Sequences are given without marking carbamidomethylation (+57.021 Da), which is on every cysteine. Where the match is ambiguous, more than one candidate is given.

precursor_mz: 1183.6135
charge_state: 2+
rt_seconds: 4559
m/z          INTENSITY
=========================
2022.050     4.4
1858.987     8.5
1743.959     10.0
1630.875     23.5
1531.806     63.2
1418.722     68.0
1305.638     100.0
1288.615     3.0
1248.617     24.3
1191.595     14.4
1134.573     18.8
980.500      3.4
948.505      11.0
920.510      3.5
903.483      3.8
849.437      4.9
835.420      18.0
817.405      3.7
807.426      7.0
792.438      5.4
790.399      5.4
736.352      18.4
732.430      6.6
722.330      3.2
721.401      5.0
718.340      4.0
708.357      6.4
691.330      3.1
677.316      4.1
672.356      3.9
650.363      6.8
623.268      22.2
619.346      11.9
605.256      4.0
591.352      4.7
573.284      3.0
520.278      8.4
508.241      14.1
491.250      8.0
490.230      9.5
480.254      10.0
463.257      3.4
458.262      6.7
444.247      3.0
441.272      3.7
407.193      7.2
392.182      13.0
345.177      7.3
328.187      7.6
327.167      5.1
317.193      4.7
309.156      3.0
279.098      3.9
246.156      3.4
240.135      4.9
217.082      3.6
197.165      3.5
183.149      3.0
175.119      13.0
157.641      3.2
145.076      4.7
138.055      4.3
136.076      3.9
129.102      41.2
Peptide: SEKYDLVIIGGGPGGMAAGIYAAR (firm)
Error: +1.0 ppm
Explained intensity: 81%
Cleavages seen: 19 of 23
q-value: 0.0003
Precursor neutral mass: 2365.212 Da
Order not fixed by the main ion series: S1-E2, P13-G14, G15-M16, G19-I20
Fragment matches:
* 1305.638 = y15
* 1418.722 = y16
* 1531.806 = y17
* 1248.617 = y14
* 1630.875 = y18
* 623.268 = b5
* 1134.573 = y12
* 736.352 = b6
* 835.420 = b7
* 1191.595 = y13
* 508.241 = b4
* 175.119 = y1
* 392.182 = int(YDL)
* 948.505 = b8
* 480.254 = y4
* 1743.959 = y19
* 490.230 = b4-H2O
* 1858.987 = y20
* 520.278 = int(KYDL)
* 491.250 = int(YDLV)
* 328.187 = int(DLV)
* 345.177 = b3
* 407.193 = int(KYD)
* 807.426 = y18-NH3^2
* 650.363 = y6
* 708.357 = a6
* 792.438 = y8
* 327.167 = b3-H2O
* 721.401 = y7
* 317.193 = y3
* 2022.050 = y21
* 605.256 = b5-H2O
* 718.340 = b6-H2O
* 136.076 = immonium Y
* 279.098 = int(YD)
* 817.405 = b7-H2O
* 441.272 = int(DLVI)
* 217.082 = b2
* 920.510 = a8
* 980.500 = y10
* 246.156 = y2
* 1288.615 = y15-NH3

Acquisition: In terms of species, the sample is from Treponema denticola ATCC 35405. Conditions of this sample: strain: ATCC 35405. For digestion, trypsin was used. Which instrument and fragmentation? Q Exactive and HCD.